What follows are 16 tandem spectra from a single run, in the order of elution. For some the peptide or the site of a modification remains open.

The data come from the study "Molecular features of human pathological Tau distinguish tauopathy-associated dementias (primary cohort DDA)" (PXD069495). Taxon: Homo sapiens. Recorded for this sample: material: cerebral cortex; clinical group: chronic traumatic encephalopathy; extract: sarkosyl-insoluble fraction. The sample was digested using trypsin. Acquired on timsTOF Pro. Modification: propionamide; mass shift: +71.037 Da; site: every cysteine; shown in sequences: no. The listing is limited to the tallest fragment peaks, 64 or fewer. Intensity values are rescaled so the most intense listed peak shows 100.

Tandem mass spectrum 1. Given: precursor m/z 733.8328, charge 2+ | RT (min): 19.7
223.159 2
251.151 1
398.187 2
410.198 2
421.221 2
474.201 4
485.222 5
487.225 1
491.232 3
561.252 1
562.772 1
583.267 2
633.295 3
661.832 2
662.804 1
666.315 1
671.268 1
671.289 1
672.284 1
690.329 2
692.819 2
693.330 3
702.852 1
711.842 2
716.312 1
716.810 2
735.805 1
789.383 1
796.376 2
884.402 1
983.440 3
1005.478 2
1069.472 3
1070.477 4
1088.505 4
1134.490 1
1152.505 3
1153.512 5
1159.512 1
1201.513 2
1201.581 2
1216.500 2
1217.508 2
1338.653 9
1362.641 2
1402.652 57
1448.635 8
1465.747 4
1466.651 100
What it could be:
1) HIM[+15.9949]GQNVADYM[+15.9949]R: 0.90
Calculated monoisotopic mass: 1465.6442 Da; Mass error: +4.7 ppm; Share of listed intensity explained: 47%; Cleavages seen: 5 of 11
Peaks accounted for:
- 223.159: a2
- 251.151: b2
- 398.187: b3
- 421.221: y3-CH4SO
- 485.222: y3
- 583.267: b5
- 671.289: y5
- 796.376: b7
- 884.402: y7
- 1005.478: y9-CH4SO
- 1069.472: y9
- 1216.500: y10
- 1217.508: y10 iso1
- 1466.651: prec

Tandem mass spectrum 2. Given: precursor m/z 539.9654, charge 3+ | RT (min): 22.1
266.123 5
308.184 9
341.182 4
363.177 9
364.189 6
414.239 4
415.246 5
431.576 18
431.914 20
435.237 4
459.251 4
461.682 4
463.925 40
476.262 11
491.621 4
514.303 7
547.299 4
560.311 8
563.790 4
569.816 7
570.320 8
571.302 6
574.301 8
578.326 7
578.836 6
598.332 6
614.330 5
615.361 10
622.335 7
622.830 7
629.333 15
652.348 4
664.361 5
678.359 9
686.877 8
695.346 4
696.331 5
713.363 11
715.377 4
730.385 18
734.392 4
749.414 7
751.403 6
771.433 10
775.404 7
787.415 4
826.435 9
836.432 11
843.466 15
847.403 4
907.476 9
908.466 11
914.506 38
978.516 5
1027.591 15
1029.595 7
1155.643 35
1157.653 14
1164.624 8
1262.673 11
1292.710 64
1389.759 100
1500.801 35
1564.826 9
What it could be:
1) VEPHQLAIDRPSQK: 0.99
Calculated monoisotopic mass: 1616.8635 Da; Mass error: +6.7 ppm; Share of listed intensity explained: 70%; Cleavages seen: 9 of 13
Peaks accounted for:
- 266.123: internal HQ
- 308.184: y5 2+
- 363.177: internal PHQ
- 431.576: y11 3+
- 431.914: y11 3+ iso1
- 459.251: y4
- 463.925: y12 3+
- 476.262: internal PHQL
- 514.303: y9 2+
- 547.299: internal PHQLA
- 569.816: y10-NH3 2+
- 570.320: y10-NH3 2+ iso1
- 571.302: b10-H2O 2+
- 578.326: y10 2+
- 598.332: y5-NH3
- 615.361: y5
- 686.877: y12-NH3 2+
- 713.363: y6-NH3
- 730.385: y6
- 751.403: y13-NH3 2+
- 775.404: b7
- 826.435: y7-NH3
- 843.466: y7
- 914.506: y8
- 1027.591: y9
- 1155.643: y10
- 1292.710: y11
- 1389.759: y12
- 1500.801: y13-H2O

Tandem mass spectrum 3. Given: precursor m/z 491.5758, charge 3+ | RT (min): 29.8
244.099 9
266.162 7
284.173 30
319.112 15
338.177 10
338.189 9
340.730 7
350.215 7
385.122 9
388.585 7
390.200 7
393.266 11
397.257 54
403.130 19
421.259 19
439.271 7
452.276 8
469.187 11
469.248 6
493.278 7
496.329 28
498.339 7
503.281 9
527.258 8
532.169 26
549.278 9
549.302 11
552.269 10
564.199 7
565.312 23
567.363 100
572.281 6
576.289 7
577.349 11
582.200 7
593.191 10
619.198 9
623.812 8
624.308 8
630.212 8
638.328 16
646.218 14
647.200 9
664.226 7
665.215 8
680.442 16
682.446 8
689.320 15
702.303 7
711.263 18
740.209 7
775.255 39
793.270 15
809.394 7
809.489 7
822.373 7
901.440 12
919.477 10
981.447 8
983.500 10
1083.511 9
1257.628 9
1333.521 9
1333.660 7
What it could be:
1) EGSM[+15.9949]ENEIAVLHK: 0.99
Calculated monoisotopic mass: 1471.6977 Da; Mass error: +5.3 ppm; Share of listed intensity explained: 47%; Cleavages seen: 6 of 12
Peaks accounted for:
- 266.162: y2-H2O
- 284.173: y2
- 340.730: y6 2+
- 397.257: y3
- 403.130: b4-H2O
- 421.259: internal AVLH
- 496.329: y4
- 532.169: b5-H2O
- 567.363: y5
- 646.218: b6-H2O
- 647.200: b6-NH3
- 664.226: b6
- 680.442: y6
- 775.255: b7-H2O
- 793.270: b7
- 809.489: y7

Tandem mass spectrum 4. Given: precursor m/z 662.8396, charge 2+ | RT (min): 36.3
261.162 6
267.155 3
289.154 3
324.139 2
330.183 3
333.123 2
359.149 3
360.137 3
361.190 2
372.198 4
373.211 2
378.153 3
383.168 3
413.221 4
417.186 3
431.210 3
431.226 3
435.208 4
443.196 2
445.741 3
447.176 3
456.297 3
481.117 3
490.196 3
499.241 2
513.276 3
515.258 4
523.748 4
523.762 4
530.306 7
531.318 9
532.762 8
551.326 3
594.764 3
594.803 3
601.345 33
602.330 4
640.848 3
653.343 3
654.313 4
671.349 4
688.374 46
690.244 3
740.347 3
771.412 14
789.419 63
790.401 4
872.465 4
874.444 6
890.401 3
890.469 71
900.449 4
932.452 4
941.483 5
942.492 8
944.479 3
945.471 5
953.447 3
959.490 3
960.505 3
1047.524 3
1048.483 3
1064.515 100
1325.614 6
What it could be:
1) FICTTSAIQNR: 0.99
Calculated monoisotopic mass: 1323.6605 Da; Mass error: +3.1 ppm; Share of listed intensity explained: 69%; Cleavages seen: 6 of 10
Peaks accounted for:
- 261.162: b2
- 373.211: internal TSAI
- 435.208: b3
- 445.741: y8 2+
- 513.276: y4-NH3
- 523.762: y9-H2O 2+
- 530.306: y4
- 532.762: y9 2+
- 601.345: y5
- 671.349: y6-NH3
- 688.374: y6
- 771.412: y7-H2O
- 789.419: y7
- 872.465: y8-H2O
- 890.469: y8
- 1064.515: y9

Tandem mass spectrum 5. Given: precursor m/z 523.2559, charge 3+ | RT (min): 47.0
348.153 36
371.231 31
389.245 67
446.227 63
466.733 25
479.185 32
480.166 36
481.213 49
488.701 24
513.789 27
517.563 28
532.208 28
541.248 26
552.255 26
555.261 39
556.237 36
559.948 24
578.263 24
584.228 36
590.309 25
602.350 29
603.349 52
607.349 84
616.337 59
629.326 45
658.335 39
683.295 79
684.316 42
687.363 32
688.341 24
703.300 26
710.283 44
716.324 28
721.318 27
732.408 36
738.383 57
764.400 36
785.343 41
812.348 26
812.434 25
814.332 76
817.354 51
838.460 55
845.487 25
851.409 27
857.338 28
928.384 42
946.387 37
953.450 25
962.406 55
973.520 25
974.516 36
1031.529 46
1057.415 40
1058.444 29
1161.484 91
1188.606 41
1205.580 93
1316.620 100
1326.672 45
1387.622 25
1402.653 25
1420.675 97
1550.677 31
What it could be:
1) FSQCGHVMFAEIK: 0.99
Calculated monoisotopic mass: 1566.7323 Da; Mass error: +8.6 ppm; Share of listed intensity explained: 31%; Cleavages seen: 7 of 12
Peaks accounted for:
- 371.231: y3-H2O
- 389.245: y3
- 481.213: b8 2+
- 590.309: y5-NH3
- 607.349: y5
- 738.383: y6
- 812.348: b7-H2O
- 974.516: y8
- 1031.529: y9
- 1161.484: b10-H2O
- 1205.580: y10
- 1316.620: y11-NH3
- 1402.653: y12-H2O
- 1420.675: y12

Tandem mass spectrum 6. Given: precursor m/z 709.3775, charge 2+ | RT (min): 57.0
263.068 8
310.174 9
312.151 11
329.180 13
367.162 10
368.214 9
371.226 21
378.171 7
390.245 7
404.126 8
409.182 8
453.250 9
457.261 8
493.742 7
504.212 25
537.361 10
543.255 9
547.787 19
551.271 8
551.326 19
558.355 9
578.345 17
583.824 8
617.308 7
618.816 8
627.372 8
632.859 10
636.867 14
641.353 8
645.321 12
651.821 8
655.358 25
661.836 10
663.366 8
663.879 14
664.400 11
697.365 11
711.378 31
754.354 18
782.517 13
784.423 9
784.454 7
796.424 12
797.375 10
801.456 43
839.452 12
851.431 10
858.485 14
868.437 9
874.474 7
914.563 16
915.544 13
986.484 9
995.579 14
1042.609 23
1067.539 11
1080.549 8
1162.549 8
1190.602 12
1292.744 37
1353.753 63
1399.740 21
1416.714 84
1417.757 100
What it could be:
1) M[+15.9949]DLQLHIYQLK: 0.99
Calculated monoisotopic mass: 1416.7435 Da; Mass error: -2.2 ppm; Share of listed intensity explained: 31%; Cleavages seen: 6 of 10
Peaks accounted for:
- 263.068: b2
- 371.226: y3-NH3
- 504.212: b4
- 551.326: y4
- 578.345: y9 2+
- 617.308: b5
- 664.400: y5
- 754.354: b6
- 784.423: y6-NH3
- 801.456: y6
- 914.563: y7
- 1042.609: y8
- 1417.757: prec

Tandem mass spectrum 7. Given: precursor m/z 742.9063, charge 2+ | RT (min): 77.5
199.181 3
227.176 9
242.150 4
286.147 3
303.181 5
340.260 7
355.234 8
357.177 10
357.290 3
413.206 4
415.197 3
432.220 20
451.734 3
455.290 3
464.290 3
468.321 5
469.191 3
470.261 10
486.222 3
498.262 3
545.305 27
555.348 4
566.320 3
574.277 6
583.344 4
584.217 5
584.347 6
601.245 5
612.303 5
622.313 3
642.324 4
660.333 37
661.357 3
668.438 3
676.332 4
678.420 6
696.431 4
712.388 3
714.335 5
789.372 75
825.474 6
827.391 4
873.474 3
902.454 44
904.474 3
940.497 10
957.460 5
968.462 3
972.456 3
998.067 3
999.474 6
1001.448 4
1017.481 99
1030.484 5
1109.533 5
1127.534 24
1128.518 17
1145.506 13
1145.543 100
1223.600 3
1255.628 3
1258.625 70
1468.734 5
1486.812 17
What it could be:
1) LLIQDLEDIEQR: 0.99
Calculated monoisotopic mass: 1483.7882 Da; Mass error: +6.6 ppm; Share of listed intensity explained: 82%; Cleavages seen: 9 of 11
Peaks accounted for:
- 199.181: a2
- 227.176: b2
- 242.150: internal IQ
- 286.147: y2-NH3
- 303.181: y2
- 340.260: b3
- 355.234: internal LIQ
- 357.177: internal IQD
- 415.197: y3-NH3
- 432.220: y3
- 451.734: y7 2+
- 468.321: b4
- 470.261: internal LIQD
- 486.222: internal QDLE
- 545.305: y4
- 555.348: a5
- 566.320: b5-NH3
- 583.344: b5
- 642.324: y5-H2O
- 660.333: y5
- 668.438: a6
- 678.420: b6-H2O
- 696.431: b6
- 789.372: y6
- 825.474: b7
- 902.454: y7
- 940.497: b8
- 999.474: y8-H2O
- 1017.481: y8
- 1127.534: y9-H2O
- 1128.518: y9-NH3
- 1145.543: y9
- 1258.625: y10

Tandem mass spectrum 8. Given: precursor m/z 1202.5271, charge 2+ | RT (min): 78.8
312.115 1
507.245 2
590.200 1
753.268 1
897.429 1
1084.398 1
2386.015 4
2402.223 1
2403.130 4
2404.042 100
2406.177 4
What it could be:
1) CHDYYTTEFLYNLYSSEGK: 0.90
Calculated monoisotopic mass: 2403.0365 Da; Mass error: +1.3 ppm; Share of listed intensity explained: 89%; Cleavages seen: 6 of 18
Peaks accounted for:
- 312.115: b2
- 507.245: y5
- 590.200: b4
- 753.268: b5
- 897.429: y8
- 1084.398: b8
- 2404.042: prec

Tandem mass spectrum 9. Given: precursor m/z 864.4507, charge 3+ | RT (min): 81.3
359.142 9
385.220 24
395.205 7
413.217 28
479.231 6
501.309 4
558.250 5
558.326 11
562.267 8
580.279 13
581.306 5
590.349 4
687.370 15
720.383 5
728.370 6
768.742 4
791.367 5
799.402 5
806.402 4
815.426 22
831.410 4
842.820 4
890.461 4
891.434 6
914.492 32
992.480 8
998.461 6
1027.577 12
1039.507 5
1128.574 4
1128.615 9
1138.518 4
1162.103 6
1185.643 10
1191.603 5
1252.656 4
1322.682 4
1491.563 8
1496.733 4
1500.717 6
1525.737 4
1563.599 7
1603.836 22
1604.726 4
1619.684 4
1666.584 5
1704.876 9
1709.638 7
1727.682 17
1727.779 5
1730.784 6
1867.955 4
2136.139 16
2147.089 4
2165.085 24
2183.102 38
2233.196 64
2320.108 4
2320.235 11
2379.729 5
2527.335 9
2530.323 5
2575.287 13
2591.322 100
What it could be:
1) CPSPPM[+15.9949]INLISVGGQHQGVFGLPR: 0.60
2) other: 0.40
Peaks accounted for:
- 359.142: b3
- 1252.656: y12
- 2136.139: y20
- 2233.196: y21
- 2320.235: y22
- 2591.322: prec

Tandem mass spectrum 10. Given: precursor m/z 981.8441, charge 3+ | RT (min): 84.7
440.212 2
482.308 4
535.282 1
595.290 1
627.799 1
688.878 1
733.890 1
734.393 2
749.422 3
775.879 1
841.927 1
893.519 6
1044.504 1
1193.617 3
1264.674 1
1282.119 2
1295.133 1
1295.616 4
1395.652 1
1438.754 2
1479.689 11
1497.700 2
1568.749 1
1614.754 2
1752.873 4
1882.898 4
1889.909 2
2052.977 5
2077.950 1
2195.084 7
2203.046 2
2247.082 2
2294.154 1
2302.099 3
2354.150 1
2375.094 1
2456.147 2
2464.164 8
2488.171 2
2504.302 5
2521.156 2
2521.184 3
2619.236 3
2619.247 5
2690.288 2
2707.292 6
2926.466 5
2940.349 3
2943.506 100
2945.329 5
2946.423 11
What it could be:
1) LPNDPLVPTAVLVPITDENHSATAESSR: 0.60
2) other: 0.40
Peaks accounted for:
- 440.212: b4
- 749.422: b7
- 1614.754: y15
- 2195.084: y21
- 2294.154: y22
- 2504.302: y24
- 2943.506: prec

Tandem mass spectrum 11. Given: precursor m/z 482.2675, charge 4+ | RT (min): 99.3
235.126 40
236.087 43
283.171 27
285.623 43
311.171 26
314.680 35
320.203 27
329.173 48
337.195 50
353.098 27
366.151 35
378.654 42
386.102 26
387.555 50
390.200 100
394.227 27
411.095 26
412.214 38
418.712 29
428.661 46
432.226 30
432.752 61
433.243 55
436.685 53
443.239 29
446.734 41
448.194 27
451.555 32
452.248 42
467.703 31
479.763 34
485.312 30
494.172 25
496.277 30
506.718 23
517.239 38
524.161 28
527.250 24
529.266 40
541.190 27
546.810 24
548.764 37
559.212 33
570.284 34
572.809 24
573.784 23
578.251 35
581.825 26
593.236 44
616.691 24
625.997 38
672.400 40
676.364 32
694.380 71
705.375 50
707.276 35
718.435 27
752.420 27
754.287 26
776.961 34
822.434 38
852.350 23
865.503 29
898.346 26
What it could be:
1) KIPHECLVIGALESAFK: 0.90
Calculated monoisotopic mass: 1925.0445 Da; Mass error: -1.8 ppm; Share of listed intensity explained: 17%; Cleavages seen: 6 of 16
Peaks accounted for:
- 390.200: b6 2+
- 446.734: b7 2+
- 452.248: y4
- 496.277: b8 2+
- 572.809: b10-NH3 2+
- 676.364: y6-H2O
- 694.380: y6
- 822.434: y8

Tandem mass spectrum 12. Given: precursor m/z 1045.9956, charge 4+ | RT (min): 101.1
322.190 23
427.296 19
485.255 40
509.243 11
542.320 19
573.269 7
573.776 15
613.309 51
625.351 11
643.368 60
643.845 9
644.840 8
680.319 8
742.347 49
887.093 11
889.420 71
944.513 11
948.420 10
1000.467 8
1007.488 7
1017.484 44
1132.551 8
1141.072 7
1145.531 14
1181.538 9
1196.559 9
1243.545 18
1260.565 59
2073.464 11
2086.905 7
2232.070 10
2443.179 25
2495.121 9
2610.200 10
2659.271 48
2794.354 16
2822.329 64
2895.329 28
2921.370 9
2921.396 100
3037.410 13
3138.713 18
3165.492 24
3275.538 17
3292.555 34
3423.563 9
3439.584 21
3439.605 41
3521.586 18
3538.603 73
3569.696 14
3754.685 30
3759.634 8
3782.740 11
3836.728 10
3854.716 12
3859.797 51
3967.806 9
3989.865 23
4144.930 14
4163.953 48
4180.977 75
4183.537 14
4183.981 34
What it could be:
1) LTIVDTPGFGDAVNNTECWKPITDYVDQQFEQYFR: 0.90
Calculated monoisotopic mass: 4179.9524 Da; Mass error: +0.2 ppm; Share of listed intensity explained: 75%; Cleavages seen: 16 of 34
Peaks accounted for:
- 322.190: y2
- 427.296: b4
- 485.255: y3
- 509.243: y7 2+
- 542.320: b5
- 573.269: y8 2+
- 613.309: y4
- 625.351: b6-H2O
- 643.368: b6
- 680.319: y10 2+
- 742.347: y5
- 889.420: y6
- 944.513: b9
- 1000.467: y7-NH3
- 1017.484: y7
- 1145.531: y8
- 1243.545: y9-NH3
- 1260.565: y9
- 2443.179: b22
- 2659.271: b24
- 2794.354: a25
- 2822.329: b25
- 2895.329: y22
- 2921.396: b26
- 3275.538: b29-NH3
- 3292.555: b29
- 3423.563: y28-H2O
- 3439.605: b30
- 3521.586: y29-NH3
- 3538.603: y29
- 3754.685: y31
- 3836.728: y32-NH3
- 3859.797: b33
- 3989.865: b34-NH3
- 4180.977: prec

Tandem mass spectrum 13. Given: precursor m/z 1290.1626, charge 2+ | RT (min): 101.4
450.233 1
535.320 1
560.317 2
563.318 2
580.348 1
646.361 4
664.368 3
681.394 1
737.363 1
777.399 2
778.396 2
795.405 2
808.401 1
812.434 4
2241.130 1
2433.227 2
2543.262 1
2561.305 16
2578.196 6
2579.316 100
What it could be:
1) QPIQITMPFTDIGTFETVWQVK: 0.90
Calculated monoisotopic mass: 2578.3141 Da; Mass error: -1.4 ppm; Share of listed intensity explained: 77%; Cleavages seen: 6 of 21
Peaks accounted for:
- 450.233: b4-NH3
- 560.317: y4
- 563.318: b5-NH3
- 580.348: b5
- 664.368: b6-NH3
- 681.394: b6
- 795.405: b7-NH3
- 812.434: b7
- 2241.130: y19
- 2433.227: b21
- 2579.316: prec

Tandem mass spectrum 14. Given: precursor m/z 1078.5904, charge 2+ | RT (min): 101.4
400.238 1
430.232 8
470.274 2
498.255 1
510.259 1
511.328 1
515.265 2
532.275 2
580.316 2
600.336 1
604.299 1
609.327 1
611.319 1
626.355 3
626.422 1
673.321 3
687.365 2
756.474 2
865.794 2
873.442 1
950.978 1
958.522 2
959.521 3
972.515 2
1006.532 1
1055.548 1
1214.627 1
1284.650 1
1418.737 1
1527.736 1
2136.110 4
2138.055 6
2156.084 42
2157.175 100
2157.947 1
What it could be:
1) IGNILDLCTALSALSGIPADK: 0.90
Calculated monoisotopic mass: 2155.1559 Da; Mass error: +4.8 ppm; Share of listed intensity explained: 9%; Cleavages seen: 6 of 20
Peaks accounted for:
- 430.232: y4
- 511.328: b5
- 600.336: y6
- 609.327: b6-NH3
- 626.355: b6
- 687.365: y7
- 958.522: y10

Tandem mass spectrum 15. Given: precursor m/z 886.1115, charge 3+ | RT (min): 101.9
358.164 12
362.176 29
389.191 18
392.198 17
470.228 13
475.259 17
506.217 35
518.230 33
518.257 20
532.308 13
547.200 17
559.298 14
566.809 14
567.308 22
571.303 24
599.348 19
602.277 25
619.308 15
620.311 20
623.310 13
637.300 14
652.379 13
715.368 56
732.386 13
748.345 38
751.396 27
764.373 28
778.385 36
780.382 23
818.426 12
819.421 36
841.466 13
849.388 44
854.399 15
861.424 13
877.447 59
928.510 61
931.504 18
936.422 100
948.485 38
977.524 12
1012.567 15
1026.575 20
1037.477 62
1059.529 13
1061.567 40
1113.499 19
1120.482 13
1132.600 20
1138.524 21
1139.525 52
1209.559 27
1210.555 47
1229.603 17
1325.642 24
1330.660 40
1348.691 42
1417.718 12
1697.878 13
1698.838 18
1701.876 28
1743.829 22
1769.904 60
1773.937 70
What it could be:
1) LEQM[+15.9949]FLVALADTVATTSTELDESR: 0.99
Calculated monoisotopic mass: 2655.2949 Da; Mass error: +6.7 ppm; Share of listed intensity explained: 39%; Cleavages seen: 15 of 23
Peaks accounted for:
- 506.217: y4
- 518.230: b4
- 602.277: y5-NH3
- 619.308: y5
- 748.345: y6
- 778.385: b6
- 849.388: y7
- 877.447: b7
- 936.422: y8
- 948.485: b8
- 1037.477: y9
- 1061.567: b9
- 1132.600: b10
- 1138.524: y10
- 1209.559: y11
- 1229.603: b11-H2O
- 1330.660: b12-H2O
- 1348.691: b12

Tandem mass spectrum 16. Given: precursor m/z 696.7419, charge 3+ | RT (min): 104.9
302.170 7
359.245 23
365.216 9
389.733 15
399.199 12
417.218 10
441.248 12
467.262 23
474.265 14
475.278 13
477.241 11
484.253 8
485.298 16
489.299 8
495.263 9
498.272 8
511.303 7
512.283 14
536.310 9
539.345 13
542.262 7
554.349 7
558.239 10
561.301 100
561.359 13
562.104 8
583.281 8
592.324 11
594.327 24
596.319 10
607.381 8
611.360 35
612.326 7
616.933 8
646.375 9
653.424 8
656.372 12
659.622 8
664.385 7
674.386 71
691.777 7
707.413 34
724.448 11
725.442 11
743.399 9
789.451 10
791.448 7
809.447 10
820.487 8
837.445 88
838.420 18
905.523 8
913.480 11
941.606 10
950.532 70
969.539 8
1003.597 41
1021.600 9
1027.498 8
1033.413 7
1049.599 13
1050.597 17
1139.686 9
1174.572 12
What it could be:
1) LVANNVIITTVLYLSDALR: 0.99
Calculated monoisotopic mass: 2087.1990 Da; Mass error: +2.3 ppm; Share of listed intensity explained: 58%; Cleavages seen: 10 of 18
Peaks accounted for:
- 302.170: internal TTV
- 359.245: y3
- 399.199: internal VANN
- 441.248: internal NNVI
- 467.262: y8-NH3 2+
- 474.265: y4
- 495.263: b5-NH3
- 512.283: b5
- 561.301: y5
- 594.327: b6-NH3
- 611.360: b6
- 656.372: y6-H2O
- 674.386: y6
- 707.413: b7-NH3
- 724.448: b7
- 820.487: b8-NH3
- 837.445: y7
- 950.532: y8
- 1021.600: b10-H2O
- 1049.599: y9
- 1050.597: y9 iso1